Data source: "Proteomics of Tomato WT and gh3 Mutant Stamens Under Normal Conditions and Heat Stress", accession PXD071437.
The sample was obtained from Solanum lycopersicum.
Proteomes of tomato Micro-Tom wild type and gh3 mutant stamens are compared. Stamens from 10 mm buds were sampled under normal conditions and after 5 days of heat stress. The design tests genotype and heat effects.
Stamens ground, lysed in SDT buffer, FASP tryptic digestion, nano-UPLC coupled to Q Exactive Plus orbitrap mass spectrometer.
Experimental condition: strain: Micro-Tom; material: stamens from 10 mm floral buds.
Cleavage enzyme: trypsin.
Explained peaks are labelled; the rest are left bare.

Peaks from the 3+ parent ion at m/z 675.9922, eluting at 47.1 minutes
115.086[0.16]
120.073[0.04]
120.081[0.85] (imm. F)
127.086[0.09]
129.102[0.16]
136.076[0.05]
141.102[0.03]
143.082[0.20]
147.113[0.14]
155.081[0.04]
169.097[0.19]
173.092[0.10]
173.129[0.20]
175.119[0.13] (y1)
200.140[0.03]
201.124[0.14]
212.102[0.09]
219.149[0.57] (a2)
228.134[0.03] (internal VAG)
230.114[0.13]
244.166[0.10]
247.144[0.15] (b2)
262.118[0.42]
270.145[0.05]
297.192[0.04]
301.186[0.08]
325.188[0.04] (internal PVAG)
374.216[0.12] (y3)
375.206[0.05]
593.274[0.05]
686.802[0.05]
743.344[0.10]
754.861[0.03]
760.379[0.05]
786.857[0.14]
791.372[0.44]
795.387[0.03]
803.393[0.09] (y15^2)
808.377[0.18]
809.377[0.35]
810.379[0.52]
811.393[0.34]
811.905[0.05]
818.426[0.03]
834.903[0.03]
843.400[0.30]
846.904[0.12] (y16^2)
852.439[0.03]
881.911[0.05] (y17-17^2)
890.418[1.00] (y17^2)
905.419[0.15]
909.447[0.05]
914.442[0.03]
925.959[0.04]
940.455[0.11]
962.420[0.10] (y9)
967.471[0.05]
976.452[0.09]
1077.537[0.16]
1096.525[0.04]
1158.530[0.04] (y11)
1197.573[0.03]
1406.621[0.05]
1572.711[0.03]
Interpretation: FVSSSGRFPVAGSEEDAQR 90%
Formula: C86H132N26O31
Mass error: -0.2 ppm
Share of listed intensity explained: 35%
Bond coverage: 7 of 18
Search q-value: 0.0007
Source protein: E1 ubiquitin-activating enzyme (LOC101253520, A0A3Q7I083)
Position in protein: 372-390
Likely co-fragmented peptide: FNIANPTTGC[Carbamidomethyl]QK/2 at m/z 675.83, with 147.113 = y1, 262.118 = b2, 375.206 = b3, 593.274 = y5, 791.372 = y7, 905.419 = y8, 976.452 = y9